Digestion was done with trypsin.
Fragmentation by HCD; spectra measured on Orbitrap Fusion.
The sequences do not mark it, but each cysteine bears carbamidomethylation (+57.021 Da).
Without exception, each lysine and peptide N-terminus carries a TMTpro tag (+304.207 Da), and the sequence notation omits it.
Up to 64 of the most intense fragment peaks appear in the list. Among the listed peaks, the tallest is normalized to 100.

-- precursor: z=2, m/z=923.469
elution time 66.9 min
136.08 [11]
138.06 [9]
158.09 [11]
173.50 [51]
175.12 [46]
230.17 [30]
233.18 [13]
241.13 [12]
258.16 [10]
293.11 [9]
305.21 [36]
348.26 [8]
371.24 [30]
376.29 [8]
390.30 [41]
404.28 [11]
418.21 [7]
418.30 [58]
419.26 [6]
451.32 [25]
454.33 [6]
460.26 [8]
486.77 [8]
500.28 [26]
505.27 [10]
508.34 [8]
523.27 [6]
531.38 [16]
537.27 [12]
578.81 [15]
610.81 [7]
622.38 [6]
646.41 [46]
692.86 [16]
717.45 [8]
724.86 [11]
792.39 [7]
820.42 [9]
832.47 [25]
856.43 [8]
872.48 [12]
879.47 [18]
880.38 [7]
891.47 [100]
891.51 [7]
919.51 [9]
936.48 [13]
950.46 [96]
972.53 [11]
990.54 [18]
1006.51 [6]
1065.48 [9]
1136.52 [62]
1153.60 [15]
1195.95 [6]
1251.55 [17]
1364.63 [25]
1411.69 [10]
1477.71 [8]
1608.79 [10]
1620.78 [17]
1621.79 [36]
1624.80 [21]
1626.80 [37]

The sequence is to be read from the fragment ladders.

The precursor's neutral mass is 1844.923 Da, given m/z 923.469 and charge 2+.

b-ion series, N-terminus onward, starting at 1.007 (a proton):
b1 418.30: +417.29 = L/I with the terminal +304.21
b2 531.38: +113.08 = L/I
b3 646.41: +115.03 = D
b4 717.45: +71.04 = A
b5 832.47: +115.02 = D
b6 919.51: +87.04 = S
b7 990.54: +71.03 = A
b8 1153.60: +163.06 = Y
b10 1411.69: +258.09 = possibly E + E
Going from the last b ion to the whole peptide (MH+ minus water): 416.23 = an unresolved gap

The steps fix LLDADSAY{258.09}{416.23}, where a mass stands for residues that they leave open. Any L could be I.

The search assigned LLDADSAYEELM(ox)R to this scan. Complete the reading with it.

258.09 Da is EE, whose residues add up to 258.085.
416.23 Da is LM(ox)R, whose residues add up to 416.221.
Whole peptide: calculated 1844.915 Da, measured 1844.923.

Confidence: 99%
Annotated peaks:
| m/z | ion |
|---|---|
| 136.08 | imm. Y |
| 158.09 | y1-NH3 |
| 175.12 | y1 |
| 258.16 | y2-CH4SO |
| 305.21 | cleaved tag |
| 371.24 | y3-CH4SO |
| 390.30 | a1 |
| 418.21 | y3-NH3 |
| 418.30 | b1 |
| 500.28 | y4-CH4SO |
| 531.38 | b2 |
| 646.41 | b3 |
| 717.45 | b4 |
| 792.39 | y6-CH4SO |
| 832.47 | b5 |
| 891.47 | parent-CH4SO 2+ |
| 891.51 | a6 |
| 919.51 | b6 |
| 950.46 | y8-CH4SO |
| 972.53 | b7-H2O |
| 990.54 | b7 |
| 1065.48 | y9-CH4SO |
| 1136.52 | y10-CH4SO |
| 1153.60 | b8 |
| 1251.55 | y11-CH4SO |
| 1364.63 | y12-CH4SO |
| 1411.69 | b10 |